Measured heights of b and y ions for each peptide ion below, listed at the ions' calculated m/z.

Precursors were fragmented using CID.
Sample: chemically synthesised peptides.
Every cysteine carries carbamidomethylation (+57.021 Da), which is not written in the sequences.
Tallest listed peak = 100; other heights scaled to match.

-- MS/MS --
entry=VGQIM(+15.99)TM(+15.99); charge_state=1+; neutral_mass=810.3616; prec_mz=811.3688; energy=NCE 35
mass|Abund|Annotation
267.10|13|y2
285.16|14|b3
398.24|17|b4
414.14|100|y3
527.22|63|y4
545.28|98|b5
646.32|89|b6
655.28|23|y5
712.30|14|y6

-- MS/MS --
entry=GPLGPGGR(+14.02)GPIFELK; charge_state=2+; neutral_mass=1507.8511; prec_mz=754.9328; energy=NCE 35
mass|Abund|Annotation
260.20|23|y2
268.17|4|b3
325.19|9|b4
353.70|3|b8²⁺
382.21|3|b9²⁺
389.24|8|y3
402.24|3|y7²⁺
422.24|3|b5
479.26|6|b6
487.30|7|y8²⁺
515.81|3|y9²⁺
536.28|27|b7
544.32|6|y10²⁺
560.82|11|b12²⁺
592.84|37|y11²⁺
621.35|90|y12²⁺
625.34|43|b13²⁺
649.39|18|y5
677.90|21|y13²⁺
681.88|63|b14²⁺
706.40|32|b8
726.42|71|y14²⁺
746.44|99|y6
763.42|4|b9
803.47|15|y7
860.47|4|b10
973.58|51|y8
1030.60|8|y9
1087.63|7|y10
1120.63|39|b12
1184.68|26|y11
1241.70|18|y12
1249.67|100|b13
1354.78|7|y13
1362.75|33|b14

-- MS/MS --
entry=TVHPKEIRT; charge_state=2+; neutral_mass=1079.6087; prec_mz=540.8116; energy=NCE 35
mass|Abund|Annotation
201.12|5|b2
218.12|3|b4²⁺
276.17|11|y2
338.18|43|b3
372.22|12|y6²⁺
389.25|28|y3
403.23|5|b7²⁺
435.24|7|b4
440.75|86|y7²⁺
481.28|74|b8²⁺
490.29|24|y8²⁺
518.29|61|y4
563.33|3|b5
646.39|14|y5
692.37|13|b6
743.44|100|y6
805.46|12|b7
880.50|5|y7
961.56|13|b8

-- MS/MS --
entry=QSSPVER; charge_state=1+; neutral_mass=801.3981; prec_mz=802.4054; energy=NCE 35
mass|Abund|Annotation
303.13|2|b3
304.16|7|y2
403.23|5|y3
499.25|7|b5
500.28|100|y4
587.31|62|y5
628.29|60|b6
674.35|20|y6